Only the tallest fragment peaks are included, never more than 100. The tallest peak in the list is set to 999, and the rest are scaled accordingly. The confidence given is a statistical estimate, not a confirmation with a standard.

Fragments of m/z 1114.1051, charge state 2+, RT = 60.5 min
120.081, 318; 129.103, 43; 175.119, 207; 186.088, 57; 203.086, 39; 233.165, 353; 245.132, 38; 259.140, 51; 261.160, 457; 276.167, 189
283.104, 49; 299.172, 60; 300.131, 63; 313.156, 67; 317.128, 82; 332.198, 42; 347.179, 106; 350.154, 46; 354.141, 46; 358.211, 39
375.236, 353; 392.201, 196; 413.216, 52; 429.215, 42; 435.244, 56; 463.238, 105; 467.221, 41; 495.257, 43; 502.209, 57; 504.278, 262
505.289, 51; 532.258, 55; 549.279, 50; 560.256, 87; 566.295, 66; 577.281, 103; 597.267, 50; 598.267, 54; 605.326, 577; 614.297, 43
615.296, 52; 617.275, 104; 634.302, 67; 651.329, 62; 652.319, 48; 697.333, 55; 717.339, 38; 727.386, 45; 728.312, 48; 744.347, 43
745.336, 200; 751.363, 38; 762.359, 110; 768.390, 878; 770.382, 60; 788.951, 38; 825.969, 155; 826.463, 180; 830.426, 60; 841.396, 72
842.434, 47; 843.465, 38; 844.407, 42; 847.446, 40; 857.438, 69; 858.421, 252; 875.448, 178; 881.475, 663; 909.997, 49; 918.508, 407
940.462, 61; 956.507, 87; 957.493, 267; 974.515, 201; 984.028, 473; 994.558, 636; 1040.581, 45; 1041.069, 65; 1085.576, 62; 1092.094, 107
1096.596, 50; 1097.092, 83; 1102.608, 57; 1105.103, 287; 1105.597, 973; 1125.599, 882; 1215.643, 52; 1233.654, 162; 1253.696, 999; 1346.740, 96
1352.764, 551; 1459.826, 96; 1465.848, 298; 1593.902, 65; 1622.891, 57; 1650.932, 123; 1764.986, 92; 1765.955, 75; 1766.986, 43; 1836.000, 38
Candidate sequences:
1) FLMANGQLVKMLLYTEVTR, 99%
Elemental formula: C101H167N25O27S2; Precursor mass error: +2.3 ppm; Cleavages seen: 17 of 18; Measured neutral mass: 2226.196 Da; Residues the ladder does not order: F1-L2
Peak assignments: 1253.696 (y10) | 1105.597 (precursor-17^2) | 1125.599 (y9) | 768.390 (y6) | 881.475 (y7) | 994.558 (y8) | 605.326 (y5) | 1352.764 (y11) | 984.028 (y17^2) | 261.160 (b2) | 918.508 (y16^2) | 233.165 (a2) | 375.236 (y3) | 120.081 (imm(F)) | 1465.848 (y12) | 1105.103 (precursor-18^2) | 957.493 (b9-17) | 504.278 (y4) | 858.421 (b8-17) | 175.119 (y1) | 974.515 (b9) | 745.336 (b7-17) | 392.201 (b3) | 276.167 (y2) | 875.448 (b8) | 1233.654 (b11) | 825.969 (y14^2) | 1650.932 (y14) | 762.359 (b7) | 463.238 (b4) | 617.275 (b6-17) | 577.281 (b5) | 1346.740 (b12) | 1459.826 (b13) | 1764.986 (y15) | 956.507 (b9-18) | 560.256 (b5-17) | 317.128 (internal MAN) | 857.438 (b8-18) | 634.302 (b6) | 1593.902 (y13) | 300.131 (internal NGQ) | 1085.576 (b10-17) | 299.172 (internal GQL) | 1622.891 (b14) | 1102.608 (b10) | 186.088 (internal AN) | 435.244 (a4) | 413.216 (internal NGQL) | 1215.643 (b11-18) | 259.140 (y2-17) | 909.997 (y16-17^2) | 744.347 (b7-18) | 847.446 (a8) | 358.211 (y3-17) | 203.086 (internal MA) | 1836.000 (y16) | 788.951 (y13-17^2) | 751.363 (y6-17) | 245.132 (internal LM)

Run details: The biological material was derived from Homo sapiens. Protein cleavage by trypsin. The data were collected using HCD fragmentation.